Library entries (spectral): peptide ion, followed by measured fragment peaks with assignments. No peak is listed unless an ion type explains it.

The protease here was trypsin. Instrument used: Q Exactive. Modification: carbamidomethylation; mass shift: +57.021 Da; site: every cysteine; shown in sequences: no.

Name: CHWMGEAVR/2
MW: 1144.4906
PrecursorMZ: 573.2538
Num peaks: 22
110.072 15 imm. H
133.043 3 a1
143.118 2 int AV-CO
171.113 2 int AV
175.119 13 y1
258.109 2 int GEA
270.102 9 a2
280.086 3 b2-H2O
296.150 3 int HW-CO
298.097 47 b2
324.146 4 int HW
345.224 8 y3
389.150 2 int MGEA
474.267 2 y4
484.176 13 b3
531.289 21 y5
564.249 2 p-H2O^2
662.334 22 y6
831.378 5 y7-NH3
848.409 100 y7
985.468 11 y8
1145.502 5 p
Confidence: 99%